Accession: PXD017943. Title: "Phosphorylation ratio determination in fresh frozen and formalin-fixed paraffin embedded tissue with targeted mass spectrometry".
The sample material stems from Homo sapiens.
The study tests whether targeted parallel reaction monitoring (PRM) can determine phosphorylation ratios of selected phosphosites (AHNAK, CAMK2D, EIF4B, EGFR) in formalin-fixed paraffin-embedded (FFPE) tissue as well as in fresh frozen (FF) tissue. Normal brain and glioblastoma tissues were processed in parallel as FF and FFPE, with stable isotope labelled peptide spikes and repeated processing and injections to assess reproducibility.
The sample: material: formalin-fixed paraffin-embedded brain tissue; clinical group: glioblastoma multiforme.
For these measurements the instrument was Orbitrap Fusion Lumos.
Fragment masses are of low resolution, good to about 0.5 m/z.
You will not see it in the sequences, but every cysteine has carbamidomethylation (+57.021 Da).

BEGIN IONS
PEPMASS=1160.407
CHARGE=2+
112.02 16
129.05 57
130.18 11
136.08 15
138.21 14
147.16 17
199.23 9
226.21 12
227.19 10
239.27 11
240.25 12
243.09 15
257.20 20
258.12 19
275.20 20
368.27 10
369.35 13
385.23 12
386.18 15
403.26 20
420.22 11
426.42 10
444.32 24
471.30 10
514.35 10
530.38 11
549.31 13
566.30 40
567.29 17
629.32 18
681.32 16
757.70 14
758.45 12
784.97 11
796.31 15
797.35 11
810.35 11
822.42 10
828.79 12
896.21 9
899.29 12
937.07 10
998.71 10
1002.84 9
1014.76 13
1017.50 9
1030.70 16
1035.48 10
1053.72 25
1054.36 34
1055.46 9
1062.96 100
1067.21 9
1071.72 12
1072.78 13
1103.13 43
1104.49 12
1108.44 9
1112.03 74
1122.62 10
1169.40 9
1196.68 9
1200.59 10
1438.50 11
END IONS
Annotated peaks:
m/z 147.16: y1 +K
m/z 275.20: y2 +Q
m/z 403.26: y3 +Q
m/z 566.30: y4 +Y
m/z 681.32: y5 +D
m/z 796.31: y6 +D
m/z 1054.36: y8 +EE
m/z 1169.40: y9 +D
m/z 444.32: b4
m/z 129.05: y1-H2O
m/z 257.20: y2-H2O
m/z 385.23: y3-H2O
m/z 386.18: y3-NH3
m/z 549.31: y4-NH3
m/z 828.79: b14-H3PO4++
m/z 136.08: imm(Y)
m/z 567.29: y4 isotope
m/z 1055.46: y8 isotope
Likeliest peptide: KSLDS(ph)DES(ph)EDEEDDYQQK
Confidence: 75%
Alternatives: KS(ph)LDS(ph)DESEDEEDDYQQK 20%
Localization is not certain.
Organism: Homo sapiens